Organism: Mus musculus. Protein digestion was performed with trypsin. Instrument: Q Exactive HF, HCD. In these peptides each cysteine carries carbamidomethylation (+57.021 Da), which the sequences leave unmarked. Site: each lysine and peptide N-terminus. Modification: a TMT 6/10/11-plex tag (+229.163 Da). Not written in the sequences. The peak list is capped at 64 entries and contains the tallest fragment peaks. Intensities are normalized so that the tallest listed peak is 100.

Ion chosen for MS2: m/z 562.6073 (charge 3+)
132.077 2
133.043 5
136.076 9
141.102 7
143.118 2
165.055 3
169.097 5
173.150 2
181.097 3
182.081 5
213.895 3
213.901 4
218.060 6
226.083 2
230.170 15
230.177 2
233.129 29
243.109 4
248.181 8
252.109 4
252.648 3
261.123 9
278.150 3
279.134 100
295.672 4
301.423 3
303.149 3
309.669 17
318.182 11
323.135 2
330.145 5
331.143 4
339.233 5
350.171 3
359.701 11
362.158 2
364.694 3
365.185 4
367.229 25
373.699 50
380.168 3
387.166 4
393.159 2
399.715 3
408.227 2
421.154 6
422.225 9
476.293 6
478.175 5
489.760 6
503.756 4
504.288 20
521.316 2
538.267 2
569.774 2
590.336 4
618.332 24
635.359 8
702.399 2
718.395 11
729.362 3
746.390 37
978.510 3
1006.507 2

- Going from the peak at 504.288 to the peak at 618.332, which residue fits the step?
  The residue matching the gap of 114.044 is asparagine (N), residue mass 114.043.

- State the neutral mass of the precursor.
  The calculation (m/z − 1.00728) × 3 returns 1684.800 Da.

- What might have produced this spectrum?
  HHNQPYCGIAPY
Estimated confidence: confident, 99%

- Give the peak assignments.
  C(cam) immonium 133.043
Y immonium 136.076
AP-CO internal 141.102
AP internal 169.097
y1 182.081
CG internal 218.060
intact tag 230.170
NQ internal 243.109
HN internal 252.109
b2^2+ 252.648
y2-H2O 261.123
y2 279.134
b3^2+ 309.669
CGI internal 331.143
a1 339.233
y3 350.171
b4-H2O^2+ 364.694
b4-NH3^2+ 365.185
b1 367.229
b4^2+ 373.699
HNQ internal 380.168
PYC internal 421.154
b5^2+ 422.225
a2 476.293
PYCG internal 478.175
b6^2+ 503.756
b2 504.288
a3 590.336
b3 618.332
a4 718.395
b4-NH3 729.362
b4 746.390
a6 978.510
b6 1006.507

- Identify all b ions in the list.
  b1, b2, b3, b4, b5 and b6.

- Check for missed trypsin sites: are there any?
  Zero.

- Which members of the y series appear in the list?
  y1, y2 and y3.

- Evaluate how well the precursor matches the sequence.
  The theoretical value, m/z 562.6067, yields a relative error of +1.0 ppm.